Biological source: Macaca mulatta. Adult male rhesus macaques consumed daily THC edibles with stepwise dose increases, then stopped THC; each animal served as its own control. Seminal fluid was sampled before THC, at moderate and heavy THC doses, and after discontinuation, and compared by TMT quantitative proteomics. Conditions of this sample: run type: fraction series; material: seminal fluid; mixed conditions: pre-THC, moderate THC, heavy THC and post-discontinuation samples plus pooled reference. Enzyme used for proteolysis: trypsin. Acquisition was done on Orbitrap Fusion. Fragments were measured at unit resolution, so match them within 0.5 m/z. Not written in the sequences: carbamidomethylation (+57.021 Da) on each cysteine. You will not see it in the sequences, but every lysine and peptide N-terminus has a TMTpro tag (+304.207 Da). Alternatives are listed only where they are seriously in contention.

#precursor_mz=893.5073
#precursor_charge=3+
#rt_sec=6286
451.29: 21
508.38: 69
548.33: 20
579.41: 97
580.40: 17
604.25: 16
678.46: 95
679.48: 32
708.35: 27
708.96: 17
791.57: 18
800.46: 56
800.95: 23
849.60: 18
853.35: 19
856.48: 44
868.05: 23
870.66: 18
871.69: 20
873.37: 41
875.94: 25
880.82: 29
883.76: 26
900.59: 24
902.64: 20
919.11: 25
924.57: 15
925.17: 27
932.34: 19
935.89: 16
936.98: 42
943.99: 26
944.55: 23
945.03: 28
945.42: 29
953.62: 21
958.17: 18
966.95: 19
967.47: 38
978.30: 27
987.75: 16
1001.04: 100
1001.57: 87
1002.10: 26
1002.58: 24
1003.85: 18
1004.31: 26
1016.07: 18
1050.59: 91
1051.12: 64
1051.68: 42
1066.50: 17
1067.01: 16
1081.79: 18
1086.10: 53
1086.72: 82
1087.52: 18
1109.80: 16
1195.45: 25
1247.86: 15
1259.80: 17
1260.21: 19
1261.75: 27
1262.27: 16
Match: SKEEAFDAICQLVAGK (secure)
PTMs: only the fixed ones
Formula: C100[13C]21H199N23[15N]6O35S
Precursor mass error: +2.6 ppm
Intensity explained: 35%
Protein match: Tubulin polymerization-promoting protein family member 3 (TPPP3, A0A5F8APG9)
Taxon: Macaca mulatta
Peak labels:
- 451.29: y1
- 508.38: y2
- 579.41: y3
- 678.46: y4
- 791.57: y5
- 953.62: b3
- 800.46: b9^2+
- 880.82: b10^2+
- 944.55: b11^2+
- 1001.04: b12^2+
- 1050.59: b13^2+
- 1086.10: b14^2+
- 580.40: y3 isotope
- 679.48: y4 isotope